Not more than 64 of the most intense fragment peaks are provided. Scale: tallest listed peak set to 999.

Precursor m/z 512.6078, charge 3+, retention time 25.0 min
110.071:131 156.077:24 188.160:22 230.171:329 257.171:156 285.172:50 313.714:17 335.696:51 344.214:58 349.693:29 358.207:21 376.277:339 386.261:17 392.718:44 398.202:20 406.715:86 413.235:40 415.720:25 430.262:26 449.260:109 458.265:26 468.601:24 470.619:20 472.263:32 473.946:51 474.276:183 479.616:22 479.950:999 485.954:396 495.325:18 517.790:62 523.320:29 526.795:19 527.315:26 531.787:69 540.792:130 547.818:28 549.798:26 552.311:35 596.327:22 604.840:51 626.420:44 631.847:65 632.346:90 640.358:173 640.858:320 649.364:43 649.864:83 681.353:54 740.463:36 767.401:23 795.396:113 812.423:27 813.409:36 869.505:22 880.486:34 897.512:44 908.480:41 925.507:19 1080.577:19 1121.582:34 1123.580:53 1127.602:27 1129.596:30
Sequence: (tmt)-NS(ph)RENIHK(tmt) [near certain]
Elemental formula: C56[13C]8H109N18[15N]2O21P; Monoisotopic mass: 1534.8023 Da; Mass error: -0.5 ppm; Matched intensity: 47%; Source protein: Protein phosphatase 1 regulatory subunit 21 N-terminal domain-containing protein (PF3D7_0406700, C0H492); Residues: 82-89; Taxon: Plasmodium falciparum; Measured neutral mass: 1534.802 Da; Order not shown by the fragments: S2-R3
Fragment ions: 110.071 = imm. H, 230.171 = tag ion, 257.171 = y2²⁺, 285.172 = b3-H3PO4²⁺, 313.714 = y3²⁺, 344.214 = b1, 349.693 = b4-H3PO4²⁺, 376.277 = y1, 406.715 = b5-H3PO4²⁺, 413.235 = b2-H3PO4, 479.950 = precursor-H3PO4³⁺, 495.325 = y2-H2O, 531.787 = b7-H3PO4²⁺, 547.818 = y7-H3PO4²⁺, 626.420 = y3, 740.463 = y4, 812.423 = b5-H3PO4, 869.505 = y5, 925.507 = b6-H3PO4

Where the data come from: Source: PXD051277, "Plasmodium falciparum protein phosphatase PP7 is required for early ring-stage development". Derived from Plasmodium falciparum 3D7. Sample details: strain: 3D7 DiCre PP7-HA:loxP; material: schizonts (saponin-lysed parasite pellet); medium: RPMI 1640 with Albumax II in human erythrocytes; extract: SMOAC phosphopeptide enrichment, basic reversed-phase fractionation; tmt channels: vehicle (DMSO) vs rapamycin-induced PP7 disruption, 5 each; fraction: fraction 4. enzyme=trypsin. Spectra from Orbitrap Eclipse, fragmentation method HCD.